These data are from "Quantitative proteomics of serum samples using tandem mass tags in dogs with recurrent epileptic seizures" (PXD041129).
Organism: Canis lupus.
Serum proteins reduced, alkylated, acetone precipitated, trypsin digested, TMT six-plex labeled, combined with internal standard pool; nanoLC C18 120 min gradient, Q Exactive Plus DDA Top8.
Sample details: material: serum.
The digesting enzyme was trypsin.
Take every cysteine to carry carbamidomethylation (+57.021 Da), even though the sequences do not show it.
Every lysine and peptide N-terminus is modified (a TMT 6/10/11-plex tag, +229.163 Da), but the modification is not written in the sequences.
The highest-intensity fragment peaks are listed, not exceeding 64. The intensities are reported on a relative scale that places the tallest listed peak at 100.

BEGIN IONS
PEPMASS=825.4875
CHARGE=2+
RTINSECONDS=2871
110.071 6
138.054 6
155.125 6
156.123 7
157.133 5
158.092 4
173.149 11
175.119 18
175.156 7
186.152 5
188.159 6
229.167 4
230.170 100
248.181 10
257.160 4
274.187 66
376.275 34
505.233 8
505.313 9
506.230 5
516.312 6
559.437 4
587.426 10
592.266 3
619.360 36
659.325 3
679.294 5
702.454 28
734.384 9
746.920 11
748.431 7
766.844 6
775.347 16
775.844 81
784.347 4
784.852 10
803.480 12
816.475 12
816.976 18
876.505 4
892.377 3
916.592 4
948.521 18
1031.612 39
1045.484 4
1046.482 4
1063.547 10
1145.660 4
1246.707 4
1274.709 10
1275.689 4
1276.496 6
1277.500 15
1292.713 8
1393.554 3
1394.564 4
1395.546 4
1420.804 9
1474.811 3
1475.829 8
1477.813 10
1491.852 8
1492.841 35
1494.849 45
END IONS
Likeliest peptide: KDTLDNEK
Match probability: 0.99
Alternatives: none
Molecular formula: C63[13C]12H127N14[15N]3O23
Calculated mass: 1648.9604 Da
Share of listed intensity explained: 41%
Cleavages seen: 6 of 7
Observed mass: 1648.960 Da
Stretches of unproven order: T3-L4
Peaks accounted for:
mz,ion
230.170,whole tag
1031.612,b5
619.360,y3
376.275,y1
702.454,b2
816.976,precursor-NH3(2+)
948.521,y6
816.475,precursor-H2O(2+)
587.426,b1
1274.709,b7
1063.547,y7
734.384,y4
505.313,y2
516.312,b5(2+)
559.437,a1
1145.660,b6
1246.707,a7
916.592,b4